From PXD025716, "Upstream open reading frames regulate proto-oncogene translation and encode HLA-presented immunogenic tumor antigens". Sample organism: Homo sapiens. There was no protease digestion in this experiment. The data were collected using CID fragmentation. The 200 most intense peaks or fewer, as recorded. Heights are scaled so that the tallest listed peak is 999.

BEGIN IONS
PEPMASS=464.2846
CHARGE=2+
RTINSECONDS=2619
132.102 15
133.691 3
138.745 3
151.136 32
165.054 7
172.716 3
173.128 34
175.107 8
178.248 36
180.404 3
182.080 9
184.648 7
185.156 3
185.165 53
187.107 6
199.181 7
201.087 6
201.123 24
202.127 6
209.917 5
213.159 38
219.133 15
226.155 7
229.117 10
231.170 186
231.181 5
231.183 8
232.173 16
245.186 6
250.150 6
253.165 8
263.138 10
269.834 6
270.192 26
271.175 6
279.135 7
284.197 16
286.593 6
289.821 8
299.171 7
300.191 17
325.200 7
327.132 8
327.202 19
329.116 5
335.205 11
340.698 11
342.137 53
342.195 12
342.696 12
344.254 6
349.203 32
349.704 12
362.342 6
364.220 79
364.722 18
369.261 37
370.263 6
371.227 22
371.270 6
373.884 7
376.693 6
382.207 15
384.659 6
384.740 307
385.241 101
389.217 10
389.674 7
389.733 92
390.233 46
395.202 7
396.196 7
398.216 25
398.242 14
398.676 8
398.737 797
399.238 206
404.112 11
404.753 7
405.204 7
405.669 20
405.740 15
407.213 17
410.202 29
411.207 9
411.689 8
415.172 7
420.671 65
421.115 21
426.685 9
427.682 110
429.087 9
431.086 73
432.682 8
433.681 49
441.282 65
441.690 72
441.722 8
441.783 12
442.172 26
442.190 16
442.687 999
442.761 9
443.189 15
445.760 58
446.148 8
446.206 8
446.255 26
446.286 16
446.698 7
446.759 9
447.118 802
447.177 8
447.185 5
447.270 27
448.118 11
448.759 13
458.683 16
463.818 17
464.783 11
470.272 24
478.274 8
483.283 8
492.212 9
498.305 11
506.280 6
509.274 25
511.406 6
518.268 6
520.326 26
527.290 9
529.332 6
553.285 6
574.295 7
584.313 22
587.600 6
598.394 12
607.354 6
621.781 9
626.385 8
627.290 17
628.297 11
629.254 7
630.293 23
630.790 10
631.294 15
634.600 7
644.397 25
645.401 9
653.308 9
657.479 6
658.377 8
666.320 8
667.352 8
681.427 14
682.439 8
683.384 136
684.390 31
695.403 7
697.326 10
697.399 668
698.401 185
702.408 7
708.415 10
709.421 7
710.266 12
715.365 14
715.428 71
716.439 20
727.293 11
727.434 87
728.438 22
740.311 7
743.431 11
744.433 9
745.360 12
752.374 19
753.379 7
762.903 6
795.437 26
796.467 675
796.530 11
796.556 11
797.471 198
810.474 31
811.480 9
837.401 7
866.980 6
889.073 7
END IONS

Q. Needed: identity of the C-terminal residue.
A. Leucine or isoleucine, i.e. L/I.

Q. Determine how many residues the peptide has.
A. It contains 9 residues.

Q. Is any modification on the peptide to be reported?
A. No modifications to list.

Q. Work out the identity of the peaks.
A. 132.10 = y1 +I, 231.17 = y2 +V, 344.25 = y3 +I, 529.33 = y6 +AGG, 658.38 = y7 +E, 270.19 = b2 +IR, 470.27 = b4 +EA, 527.29 = b5 +G, 584.31 = b6 +G, 697.40 = b7 +I, 349.20 = b7 2+, 796.47 = b8 +V, 398.74 = b8 2+, 213.16 = y2-H2O, 253.17 = b2-NH3, 382.21 = b3-NH3, 389.73 = b8-H2O 2+, 299.17 = internal-AGGI, 327.20 = internal-GGIV, 232.17 = y2 iso1, 349.70 = b7 2+ iso1, 390.23 = b8-H2O 2+ iso1, 399.24 = b8 2+ iso1, 698.40 = b7 iso1, 797.47 = b8 iso1

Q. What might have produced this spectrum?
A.
1. IREAGGIVI	99%
Probably co-isolated: AIVDKVPSV (2+), giving 284.20 = b3, 626.39 = b6, 743.43 = y7, 810.47 = b8